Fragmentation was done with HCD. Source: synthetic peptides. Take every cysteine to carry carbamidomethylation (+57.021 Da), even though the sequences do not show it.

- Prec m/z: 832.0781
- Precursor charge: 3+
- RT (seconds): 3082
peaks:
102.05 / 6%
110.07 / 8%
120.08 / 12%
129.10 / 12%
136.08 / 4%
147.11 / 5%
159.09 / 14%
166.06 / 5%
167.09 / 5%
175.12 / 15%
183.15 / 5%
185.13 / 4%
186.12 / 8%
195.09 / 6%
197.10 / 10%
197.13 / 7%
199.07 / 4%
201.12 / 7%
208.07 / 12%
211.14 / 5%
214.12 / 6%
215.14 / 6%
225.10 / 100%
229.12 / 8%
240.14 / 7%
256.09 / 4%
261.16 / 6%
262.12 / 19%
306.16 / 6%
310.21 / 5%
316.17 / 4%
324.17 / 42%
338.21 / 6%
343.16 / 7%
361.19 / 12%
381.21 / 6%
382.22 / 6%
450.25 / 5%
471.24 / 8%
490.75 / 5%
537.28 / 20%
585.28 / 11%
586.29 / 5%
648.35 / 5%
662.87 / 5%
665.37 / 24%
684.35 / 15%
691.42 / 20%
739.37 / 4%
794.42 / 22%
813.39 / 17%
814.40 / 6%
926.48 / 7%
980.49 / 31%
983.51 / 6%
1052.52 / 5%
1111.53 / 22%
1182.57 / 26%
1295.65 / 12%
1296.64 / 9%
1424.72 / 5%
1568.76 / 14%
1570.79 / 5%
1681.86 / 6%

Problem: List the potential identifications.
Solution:
* SHVFNVELGSELAMWEKSFQR [very high]

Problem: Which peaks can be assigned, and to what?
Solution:
b2 225.10
b3 324.17
y7 980.49
y9 1182.57
y5 665.37
y6 794.42
y8 1111.53
y4 537.28
internal FN 262.12
b7 813.39
y1 175.12
b6 684.35
immonium W 159.09
y13 1568.76
immonium F 120.08
internal VFN 361.19
y10 1295.65
b5 585.28
a2 197.10
internal VE 229.12
internal NV-CO 186.12
immonium H 110.07
b4 471.24
internal VE-CO 201.12
b8 926.48
internal NVE 343.16
internal NV 214.12
immonium E 102.05
b9 983.51
y14 1681.86
b3-H2O 306.16
y5-NH3 648.35
y3 450.25
b10-H2O 1052.52
y11 1424.72
y7^2 490.75
internal LA 185.13
internal LAM 316.17

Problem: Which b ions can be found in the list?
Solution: b2, b3, b4, b5, b6, b7, b8 and b9.

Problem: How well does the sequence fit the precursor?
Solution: +0.6 ppm, based on a calculated m/z of 832.0776.

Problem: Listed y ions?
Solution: y1, y3, y4, y5, y6, y7, y8, y9, y10, y11, y13 and y14.

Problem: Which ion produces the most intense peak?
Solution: That's b2 at m/z 225.10, in other words the first 2 residues (SH), charge 1+.